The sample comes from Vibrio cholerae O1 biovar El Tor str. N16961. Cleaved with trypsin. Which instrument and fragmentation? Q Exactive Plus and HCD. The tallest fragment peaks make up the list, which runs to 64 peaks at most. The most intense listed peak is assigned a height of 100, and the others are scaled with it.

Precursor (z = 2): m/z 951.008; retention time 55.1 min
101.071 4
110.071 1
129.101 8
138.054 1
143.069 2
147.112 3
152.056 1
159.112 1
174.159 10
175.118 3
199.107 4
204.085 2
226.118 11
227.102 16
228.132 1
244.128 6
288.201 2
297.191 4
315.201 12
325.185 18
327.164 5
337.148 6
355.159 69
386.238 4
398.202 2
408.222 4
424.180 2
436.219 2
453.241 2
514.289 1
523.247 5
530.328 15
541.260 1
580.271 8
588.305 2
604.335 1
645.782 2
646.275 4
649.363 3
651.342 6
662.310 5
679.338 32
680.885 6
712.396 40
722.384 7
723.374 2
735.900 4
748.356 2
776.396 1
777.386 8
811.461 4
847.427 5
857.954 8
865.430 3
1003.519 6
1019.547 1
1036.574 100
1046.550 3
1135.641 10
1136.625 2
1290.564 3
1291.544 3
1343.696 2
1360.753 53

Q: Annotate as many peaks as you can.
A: 101.071 -> imm(Q) | 129.101 -> y1-H2O | 147.112 -> y1 | 159.112 -> a2 | 199.107 -> internal PT | 226.118 -> internal QP | 227.102 -> internal PE | 228.132 -> internal QV | 297.191 -> y3-H2O | 315.201 -> y3 | 325.185 -> internal PQV | 327.164 -> internal PTQ | 337.148 -> internal PEQ-H2O | 355.159 -> internal PEQ | 386.238 -> y4 | 398.202 -> internal PTQA | 453.241 -> internal QPQV | 523.247 -> b5-H2O | 541.260 -> b5 | 580.271 -> internal PEQPQ | 649.363 -> internal PQVPQV | 651.342 -> internal PQVPTQ | 679.338 -> internal PEQPQV | 680.885 -> y13^2 | 712.396 -> y7 | 735.900 -> y14-H2O^2 | 748.356 -> b7-H2O | 811.461 -> y8 | 847.427 -> b8-H2O | 857.954 -> y16^2 | 865.430 -> b8 | 1019.547 -> y10-NH3 | 1036.574 -> y10 | 1135.641 -> y11 | 1360.753 -> y13

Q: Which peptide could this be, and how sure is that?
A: SVPEQPQVPQVPTQAPAK
Probability correct: 0.99

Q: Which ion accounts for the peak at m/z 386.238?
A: Ion y4 is the peak at m/z 386.238: the last 4 residues (APAK), charge 1+.

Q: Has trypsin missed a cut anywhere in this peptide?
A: No missed sites.

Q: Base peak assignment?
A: The ion at m/z 1036.574 is y10, corresponding to the last 10 residues (PQVPTQAPAK), charge 1+.